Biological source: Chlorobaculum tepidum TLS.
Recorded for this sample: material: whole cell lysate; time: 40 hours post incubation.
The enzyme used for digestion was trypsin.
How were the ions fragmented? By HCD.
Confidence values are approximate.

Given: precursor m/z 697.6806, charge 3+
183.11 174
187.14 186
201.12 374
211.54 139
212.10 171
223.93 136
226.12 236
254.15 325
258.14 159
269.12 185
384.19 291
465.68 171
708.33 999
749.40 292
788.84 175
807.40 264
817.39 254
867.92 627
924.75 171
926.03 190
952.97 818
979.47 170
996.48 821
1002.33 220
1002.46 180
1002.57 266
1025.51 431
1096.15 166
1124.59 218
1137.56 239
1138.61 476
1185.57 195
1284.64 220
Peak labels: {"708.33": "y6", "807.40": "y7 +V", "817.39": "y13²⁺", "867.92": "y14²⁺ +T", "952.97": "y16²⁺ +GL", "996.48": "y17²⁺ +S", "1137.56": "b10", "1284.64": "b11 +F", "384.19": "y3-NH3", "226.12": "b3-H2O", "258.14": "SGL internal"}
Call: VSGLTFNRDFFVGYSPER (confidence 0.90)
Theoretical neutral mass: 2090.0221 Da
Precursor error: -1.0 ppm
Matched intensity: 50%
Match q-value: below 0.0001
Protein match: UDP-glucose/GDP-mannose dehydrogenase family protein (CT0227, Q8KFU4)
Protein's organism: Chlorobaculum tepidum